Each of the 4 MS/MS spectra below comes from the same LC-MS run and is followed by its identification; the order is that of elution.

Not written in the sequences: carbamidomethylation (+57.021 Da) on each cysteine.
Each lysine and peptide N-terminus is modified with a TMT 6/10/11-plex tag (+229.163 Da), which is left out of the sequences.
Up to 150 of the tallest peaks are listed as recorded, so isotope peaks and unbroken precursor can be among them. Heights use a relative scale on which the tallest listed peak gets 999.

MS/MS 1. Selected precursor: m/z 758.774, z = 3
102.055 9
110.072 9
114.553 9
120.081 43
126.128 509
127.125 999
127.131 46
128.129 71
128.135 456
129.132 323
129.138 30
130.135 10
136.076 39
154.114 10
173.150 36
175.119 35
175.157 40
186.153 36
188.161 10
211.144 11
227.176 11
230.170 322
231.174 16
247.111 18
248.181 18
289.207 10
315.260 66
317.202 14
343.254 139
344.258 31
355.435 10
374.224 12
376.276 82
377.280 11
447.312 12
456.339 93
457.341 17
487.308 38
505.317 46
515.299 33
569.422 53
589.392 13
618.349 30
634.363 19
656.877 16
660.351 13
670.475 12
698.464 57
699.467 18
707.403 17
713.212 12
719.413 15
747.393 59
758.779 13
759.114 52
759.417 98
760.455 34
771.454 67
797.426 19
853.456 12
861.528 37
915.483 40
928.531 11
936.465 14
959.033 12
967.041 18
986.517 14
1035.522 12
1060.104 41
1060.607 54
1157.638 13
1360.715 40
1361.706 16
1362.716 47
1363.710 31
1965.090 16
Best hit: LLLEYTGTKYEEK
Confidence in the match: secure
Not ruled out: none
Interpreted peaks:
127.125  reporter ion
126.128  reporter ion
128.135  reporter ion
129.132  reporter ion
230.170  tag ion
343.254  b1
456.339  b2
376.276  y1
128.129  reporter ion
315.260  a1
698.464  b4
569.422  b3
127.131  reporter ion
505.317  y2
136.076  Y immonium
487.308  y2-H2O
861.528  b5
344.258  b1 iso1
129.138  reporter ion
634.363  y3
797.426  y4
699.467  b4 iso1
707.403  y8++
457.341  b2 iso1
656.877  y7++
231.174  tag ion iso1
758.779  p+++
670.475  a4
853.456  y10++
377.280  y1 iso1
130.135  reporter ion
102.055  E immonium

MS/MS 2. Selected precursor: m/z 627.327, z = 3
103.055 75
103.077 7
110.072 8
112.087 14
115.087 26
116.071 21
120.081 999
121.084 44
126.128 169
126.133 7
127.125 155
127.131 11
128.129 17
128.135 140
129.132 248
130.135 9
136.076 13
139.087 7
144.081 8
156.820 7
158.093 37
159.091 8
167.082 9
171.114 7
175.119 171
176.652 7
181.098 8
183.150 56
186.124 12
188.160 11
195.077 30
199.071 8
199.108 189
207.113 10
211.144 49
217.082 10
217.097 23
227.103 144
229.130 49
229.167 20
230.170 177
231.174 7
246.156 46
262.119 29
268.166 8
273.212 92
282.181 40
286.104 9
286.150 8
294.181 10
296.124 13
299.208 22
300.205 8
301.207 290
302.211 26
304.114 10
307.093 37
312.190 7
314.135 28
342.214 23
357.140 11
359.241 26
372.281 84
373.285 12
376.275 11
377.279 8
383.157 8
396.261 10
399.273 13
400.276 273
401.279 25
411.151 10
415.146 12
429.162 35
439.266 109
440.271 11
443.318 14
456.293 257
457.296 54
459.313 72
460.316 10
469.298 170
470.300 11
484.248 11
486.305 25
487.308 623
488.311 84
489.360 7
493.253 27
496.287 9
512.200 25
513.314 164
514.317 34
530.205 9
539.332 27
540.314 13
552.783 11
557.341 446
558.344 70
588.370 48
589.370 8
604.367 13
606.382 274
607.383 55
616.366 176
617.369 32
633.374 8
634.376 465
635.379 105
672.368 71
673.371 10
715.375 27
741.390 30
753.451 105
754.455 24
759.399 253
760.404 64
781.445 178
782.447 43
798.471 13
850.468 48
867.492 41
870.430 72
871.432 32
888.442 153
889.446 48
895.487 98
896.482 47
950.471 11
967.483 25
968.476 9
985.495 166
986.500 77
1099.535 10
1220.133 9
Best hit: AVSFFNPESDTPLAR
Confidence in the match: secure
Not ruled out: none
Interpreted peaks:
120.081  F immonium
487.308  b3
634.376  b4
557.341  y5
301.207  b1
606.382  a4
400.276  b2
456.293  y4
759.399  y7
129.132  reporter ion
199.108  internal-TP
781.445  b5
230.170  tag ion
616.366  b4-H2O
175.119  y1
469.298  b3-H2O
126.128  reporter ion
985.495  y9
127.125  reporter ion
888.442  y8
227.103  internal-PE
128.135  reporter ion
439.266  y4-NH3
635.379  b4 iso1
753.451  a5
895.487  b6
273.212  a1
372.281  a2
488.311  b3 iso1
986.500  y9 iso1
459.313  a3
870.430  y8-H2O
672.368  y6
558.344  y5 iso1
760.404  y7 iso1
183.150  internal-PL-CO
607.383  a4 iso1
457.296  y4 iso1
229.130  y2-NH3
211.144  internal-PL
889.446  y8 iso1
896.482  b6 iso1
246.156  y2
121.084  F immonium iso1
782.447  b5 iso1
867.492  a6
282.181  internal-PLA
158.093  y1-NH3
429.162  internal-PESD
871.432  y8-H2O iso1
617.369  b4-H2O iso1
741.390  y7-H2O
262.119  internal-FN
314.135  internal-PES
539.332  y5-H2O
493.253  y9++
359.241  y3
302.211  b1 iso1
967.483  y9-H2O
401.279  b2 iso1
754.455  a5 iso1
342.214  y3-NH3
128.129  reporter ion
112.087  R-NH3 immonium
540.314  y5-NH3
296.124  internal-PES-H2O
373.285  a2 iso1
440.271  y4-NH3 iso1
470.300  b3-H2O iso1
127.131  reporter ion
484.248  y9-H2O++
294.181  internal-TPL-H2O
673.371  y6 iso1
304.114  internal-SDT
460.316  a3 iso1
1099.535  y10
217.082  internal-ES
286.104  internal-SDT-H2O
130.135  reporter ion
530.205  internal-PESDT
181.098  internal-TP-H2O
199.071  internal-ES-H2O
231.174  tag ion iso1
312.190  internal-TPL
171.114  internal-TP-CO
126.133  reporter ion

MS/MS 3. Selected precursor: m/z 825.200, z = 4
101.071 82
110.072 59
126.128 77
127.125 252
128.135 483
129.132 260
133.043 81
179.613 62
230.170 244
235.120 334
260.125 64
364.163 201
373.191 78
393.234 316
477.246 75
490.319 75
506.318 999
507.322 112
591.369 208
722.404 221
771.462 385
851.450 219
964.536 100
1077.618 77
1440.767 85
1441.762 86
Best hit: YLPPATQVCLISATLPHEILEMTNK
Confidence in the match: probable
Not ruled out: none
Interpreted peaks:
506.318  b2
128.135  reporter ion
771.462  b5
235.120  internal-PH
393.234  b1
129.132  reporter ion
127.125  reporter ion
230.170  tag ion
722.404  y4
851.450  y5
591.369  y3
364.163  internal-PHE
507.322  b2 iso1
964.536  y6
1441.762  y10 iso1
1440.767  y10
101.071  Q immonium
133.043  C(cam) immonium
373.191  internal-VCL
126.128  reporter ion
1077.618  y7
477.246  internal-LPHE
490.319  y2
260.125  internal-SAT
110.072  H immonium

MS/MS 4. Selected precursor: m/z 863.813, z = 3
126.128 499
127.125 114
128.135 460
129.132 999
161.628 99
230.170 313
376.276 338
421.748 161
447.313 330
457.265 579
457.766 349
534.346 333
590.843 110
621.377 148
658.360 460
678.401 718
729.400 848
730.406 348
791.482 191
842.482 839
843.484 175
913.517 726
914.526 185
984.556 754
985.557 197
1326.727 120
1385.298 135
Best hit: AELDALAALTAGLEETLGSSAK
Confidence in the match: secure
Not ruled out: none
Interpreted peaks:
129.132  reporter ion
729.400  b5
842.482  b6
984.556  b8
913.517  b7
678.401  y5
126.128  reporter ion
128.135  reporter ion
658.360  b4
730.406  b5 iso1
376.276  y1
534.346  y3
447.313  y2
230.170  tag ion
985.557  b8 iso1
791.482  y6
914.526  b7 iso1
843.484  b6 iso1
621.377  y4
127.125  reporter ion

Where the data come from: Sample organism: Danio rerio. Experimental condition: material: testis; time: 21 days exposure. Proteins were subjected to digestion with trypsin. Data were collected on Q Exactive.